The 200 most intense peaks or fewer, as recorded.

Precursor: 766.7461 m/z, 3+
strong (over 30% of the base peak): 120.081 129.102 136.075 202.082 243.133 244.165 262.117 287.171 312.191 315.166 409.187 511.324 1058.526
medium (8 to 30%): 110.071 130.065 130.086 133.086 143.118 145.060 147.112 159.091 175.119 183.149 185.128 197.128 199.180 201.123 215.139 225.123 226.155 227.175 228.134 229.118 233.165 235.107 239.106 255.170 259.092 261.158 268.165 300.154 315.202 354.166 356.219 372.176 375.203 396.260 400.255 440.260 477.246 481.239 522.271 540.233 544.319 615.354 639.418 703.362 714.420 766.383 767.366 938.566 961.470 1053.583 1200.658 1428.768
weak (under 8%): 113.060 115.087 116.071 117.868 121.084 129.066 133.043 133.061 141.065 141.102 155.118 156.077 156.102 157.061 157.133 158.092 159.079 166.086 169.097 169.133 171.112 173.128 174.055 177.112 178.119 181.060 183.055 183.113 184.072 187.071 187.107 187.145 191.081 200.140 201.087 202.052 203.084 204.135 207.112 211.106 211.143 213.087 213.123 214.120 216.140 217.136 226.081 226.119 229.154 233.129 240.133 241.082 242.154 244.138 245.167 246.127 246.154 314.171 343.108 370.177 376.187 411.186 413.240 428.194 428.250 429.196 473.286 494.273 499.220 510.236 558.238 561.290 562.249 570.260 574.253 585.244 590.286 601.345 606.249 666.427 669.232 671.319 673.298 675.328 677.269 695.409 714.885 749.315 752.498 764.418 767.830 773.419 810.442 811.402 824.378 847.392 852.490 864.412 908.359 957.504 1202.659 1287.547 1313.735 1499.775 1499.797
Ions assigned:
* 120.081 = imm F
* 121.084 = imm F M+1
* 129.102 = y1-H2O
* 130.086 = y1-NH3
* 145.060 = b2
* 147.112 = y1
* 184.072 = b3-H2O
* 202.082 = b3
* 203.084 = b3 M+1
* 226.155 = y2-H2O
* 228.134 = int. GGL
* 244.165 = y2
* 245.167 = y2 M+1
* 268.165 = int. PVA
* 287.171 = a4
* 300.154 = int. LAD
* 314.171 = int. ELA
* 315.166 = b4
* 315.202 = y3
* 354.166 = int. IEE-H2O
* 356.219 = int. LIE
* 372.176 = int. IEE
* 376.187 = int. DLF
* 396.260 = y4-H2O
* 400.255 = a5
* 413.240 = int. GLIE
* 428.250 = b5
* 429.196 = int. ELAD
* 511.324 = y5
* 639.418 = y6
* 714.885 = y13²⁺
* 752.498 = y7
* 938.566 = y9
* 1053.583 = y10
* 1200.658 = y11
* 1313.735 = y12
* 1428.768 = y13
* 1499.797 = y14
Sequences that fit:
1. SGGLIEELADLFDGELKPVAPK (99%)
Modified residues: none
Elemental formula: C104H168N24O34
Calculated mass: 2297.2155 Da
Intensity explained: 40%
Bonds covered: 16 of 21
Observed mass: 2297.216 Da
Stretches of unproven order: S1-G2, E6-L8, G14-E15, P18-V19

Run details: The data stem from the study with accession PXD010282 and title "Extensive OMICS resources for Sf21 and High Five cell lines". Species in the dataset: Spodoptera frugiperda and Trichoplusia ni. Conditions of this sample: strain: Sf21; material: cells; extract: tryptic peptides, high pH reversed-phase prefractionated; method: MaxQuant Andromeda peak list, HCD FTMS. The proteins were cleaved with trypsin. Multiply charged fragments may be listed at their singly charged m/z, since the data were charge-deconvoluted.